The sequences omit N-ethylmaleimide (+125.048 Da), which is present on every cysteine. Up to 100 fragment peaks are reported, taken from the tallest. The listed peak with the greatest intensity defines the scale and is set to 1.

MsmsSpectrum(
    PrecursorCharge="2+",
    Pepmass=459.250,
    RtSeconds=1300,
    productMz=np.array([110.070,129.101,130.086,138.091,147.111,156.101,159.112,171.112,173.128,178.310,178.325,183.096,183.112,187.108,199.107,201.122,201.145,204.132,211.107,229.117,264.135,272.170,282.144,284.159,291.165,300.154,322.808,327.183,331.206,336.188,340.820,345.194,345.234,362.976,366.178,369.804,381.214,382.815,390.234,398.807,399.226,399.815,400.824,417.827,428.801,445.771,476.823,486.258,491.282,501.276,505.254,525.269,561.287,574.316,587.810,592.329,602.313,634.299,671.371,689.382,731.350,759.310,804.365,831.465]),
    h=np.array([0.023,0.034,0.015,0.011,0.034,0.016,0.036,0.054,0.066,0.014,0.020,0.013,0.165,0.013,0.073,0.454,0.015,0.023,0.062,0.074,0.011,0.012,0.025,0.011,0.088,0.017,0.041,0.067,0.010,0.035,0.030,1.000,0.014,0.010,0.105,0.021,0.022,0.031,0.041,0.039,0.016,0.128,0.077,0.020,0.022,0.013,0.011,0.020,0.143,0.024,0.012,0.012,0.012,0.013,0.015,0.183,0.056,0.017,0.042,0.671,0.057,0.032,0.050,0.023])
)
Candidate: EVPTTVSGK 99%
Share of listed intensity explained: 69%; Bonds covered: 7 of 8; Protein: Succinate dehydrogenase [ubiquinone] flavoprotein subunit, mitochondrial (RHTO0S_21e02652g, A0A061BG45); Location: 37-45; Measured neutral mass: 916.485 Da
Fragment annotation: 345.194 -> y7++ | 689.382 -> y7+ | 201.122 -> a2+ | 592.329 -> y6+ | 491.282 -> y5+ | 291.165 -> y3+ | 229.117 -> b2+ | 199.107 -> PT internal | 211.107 -> b2-H2O+ | 171.112 -> PT-CO internal | 671.371 -> y7-H2O+ | 390.234 -> y4+ | 336.188 -> y7-H2O++ | 147.111 -> y1+ | 129.101 -> y1-H2O+ | 282.144 -> PTT-H2O internal | 204.132 -> y2+ | 486.258 -> PTTVS internal | 300.154 -> PTT internal | 399.226 -> VPTT internal | 130.086 -> y1-NH3+ | 574.316 -> y6-H2O+ | 187.108 -> y2-NH3+

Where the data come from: Species listed for the study: Yarrowia lipolytica and Rhodotorula toruloides. Sample details: strain: IFO0880; material: cells; method: label-free data-dependent acquisition, Orbitrap Fusion Lumos. Digestion was done with trypsin. The fragmentation method was HCD.